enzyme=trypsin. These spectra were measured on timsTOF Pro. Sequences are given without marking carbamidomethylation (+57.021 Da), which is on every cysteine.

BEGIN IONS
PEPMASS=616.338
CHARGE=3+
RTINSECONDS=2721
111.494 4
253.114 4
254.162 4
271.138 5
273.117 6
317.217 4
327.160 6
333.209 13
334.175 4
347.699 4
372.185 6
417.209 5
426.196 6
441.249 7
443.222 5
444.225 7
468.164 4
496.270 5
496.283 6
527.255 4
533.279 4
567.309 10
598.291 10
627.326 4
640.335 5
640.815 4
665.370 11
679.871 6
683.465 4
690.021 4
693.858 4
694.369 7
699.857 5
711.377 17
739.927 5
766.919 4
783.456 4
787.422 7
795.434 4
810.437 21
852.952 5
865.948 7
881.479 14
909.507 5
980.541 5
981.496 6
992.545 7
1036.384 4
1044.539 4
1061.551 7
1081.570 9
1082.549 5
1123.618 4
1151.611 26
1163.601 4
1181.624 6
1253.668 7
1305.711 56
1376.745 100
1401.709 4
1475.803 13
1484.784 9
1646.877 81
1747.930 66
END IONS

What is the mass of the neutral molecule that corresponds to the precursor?
1845.992 Da, i.e. (m/z − 1.00728) × 3.

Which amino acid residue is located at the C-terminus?
Lysine [K].

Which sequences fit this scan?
{"VTGNVAGTRPDLVAYSVK": 0.99}

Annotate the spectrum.
254.162 internal-RP | 271.138 internal-GNV | 273.117 internal-TGN | 333.209 y3+ | 334.175 internal-VAY | 372.185 b4+ | 496.270 y4+ | 567.309 y5+ | 679.871 y13-H2O++ | 795.434 y15++ | 865.948 y17-NH3++ | 1163.601 b12-H2O+ | 1181.624 b12+ | 1305.711 y12+ | 1376.745 y13+ | 1475.803 y14+ | 1646.877 y16+ | 1747.930 y17+